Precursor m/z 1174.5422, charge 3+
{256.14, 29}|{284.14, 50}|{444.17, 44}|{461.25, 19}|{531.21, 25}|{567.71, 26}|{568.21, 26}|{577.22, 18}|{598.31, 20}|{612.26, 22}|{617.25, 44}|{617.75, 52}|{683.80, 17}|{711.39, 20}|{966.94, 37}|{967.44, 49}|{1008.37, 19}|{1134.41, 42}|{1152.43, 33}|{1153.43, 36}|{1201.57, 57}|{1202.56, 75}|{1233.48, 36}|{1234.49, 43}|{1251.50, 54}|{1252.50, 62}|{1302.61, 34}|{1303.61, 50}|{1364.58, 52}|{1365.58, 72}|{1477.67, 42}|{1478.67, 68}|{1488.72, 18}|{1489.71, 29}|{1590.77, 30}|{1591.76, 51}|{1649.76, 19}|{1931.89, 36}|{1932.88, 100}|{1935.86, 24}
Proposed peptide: (fo)-TYHTC(cam)TTDGSVLLIPWC(cam)SVTPDYDLHGAWK
Posterior probability: 0.05
Lower-ranked matches: T(fo)YHTC(cam)TTDGSVLLIPWC(cam)SVTPDYDLHGAWK - 0.05; TYHT(fo)C(cam)TTDGSVLLIPWC(cam)SVTPDYDLHGAWK - 0.05; TYHTC(cam)T(fo)TDGSVLLIPWC(cam)SVTPDYDLHGAWK - 0.05; another sequence or form - 0.80
Positional isomers that this scan does not fully resolve.
Precursor neutral mass: 3520.605 Da
Labelled peaks for the first candidate:
{256.14, 29} <unknown>|{284.14, 50} <unknown>|{444.17, 44} <PWC(cam) internal>|{461.25, 19} <y4>|{531.21, 25} <PWC(cam)S internal>|{567.71, 26} <b10-H2O++>|{568.21, 26} <b10-H2O++ M+1>|{577.22, 18} <unknown>|{598.31, 20} <y5>|{612.26, 22} <unknown>|{617.25, 44} <b11-H2O++>|{617.75, 52} <b11-H2O++ M+1>|{683.80, 17} <unknown>|{711.39, 20} <y6>|{966.94, 37} <unknown>|{967.44, 49} <unknown>|{1008.37, 19} <b8>|{1134.41, 42} <b10-H2O>|{1152.43, 33} <b10>|{1153.43, 36} <b10 M+1>|{1201.57, 57} <y10>|{1202.56, 75} <y10 M+1>|{1233.48, 36} <b11-H2O>|{1234.49, 43} <b11-H2O M+1>|{1251.50, 54} <b11>|{1252.50, 62} <b11 M+1>|{1302.61, 34} <y11>|{1303.61, 50} <y11 M+1>|{1364.58, 52} <b12>|{1365.58, 72} <b12 M+1>|{1477.67, 42} <b13>|{1478.67, 68} <b13 M+1>|{1488.72, 18} <y13>|{1489.71, 29} <y13 M+1>|{1590.77, 30} <unknown>|{1591.76, 51} <unknown>|{1649.76, 19} <unknown>|{1931.89, 36} <y16>|{1932.88, 100} <unknown>|{1935.86, 24} <unknown>

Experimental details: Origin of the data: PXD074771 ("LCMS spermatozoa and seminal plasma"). The sample material stems from Equus caballus. Sample details: material: seminal plasma. Digestion was done with trypsin. Fragmentation: HCD; instrument: Q Exactive HF.